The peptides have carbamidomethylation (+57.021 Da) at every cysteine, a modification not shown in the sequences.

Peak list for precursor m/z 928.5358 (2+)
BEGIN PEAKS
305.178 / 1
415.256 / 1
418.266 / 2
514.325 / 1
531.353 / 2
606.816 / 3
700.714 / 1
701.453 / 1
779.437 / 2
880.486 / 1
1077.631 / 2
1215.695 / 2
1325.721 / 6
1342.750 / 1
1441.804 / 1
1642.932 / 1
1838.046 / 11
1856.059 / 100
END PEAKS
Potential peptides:
- ITTVVQHTFQGLILASK [confident]
Modifications: none
Monoisotopic mass: 1855.0567 Da
Explained intensity: 89%
Backbone bonds with an ion: 9 of 16
Protein: Centromere protein H (Cenph, Q9QYM8)
Protein's organism: Mus musculus
Order not shown by the fragments: I1-V4, Q6-H7, F9-Q10, A15-K17
Matched peaks:
- y3, 305.178
- b4, 415.256
- y4, 418.266
- b5, 514.325
- y5, 531.353
- b11++, 606.816
- y7, 701.453
- b7, 779.437
- b8, 880.486
- y10, 1077.631
- b12, 1325.721
- y12, 1342.750
- y13, 1441.804
- p, 1856.059

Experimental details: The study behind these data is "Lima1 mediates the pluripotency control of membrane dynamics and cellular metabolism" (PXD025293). This sample is of Mus musculus origin. The study examines the role of Lima1 in mouse embryos and pluripotent stem cells, including its control by the naive pluripotency circuit and its function in membrane blebbing and mitochondrial energetics. This proteomics dataset identifies potential Lima1 interactors by proximity-dependent biotinylation followed by enrichment of biotinylated peptides. Digest: trypsin. Instrument used: timsTOF Pro. Where isotope peaks gave a fragment's charge, it was converted to its singly charged m/z.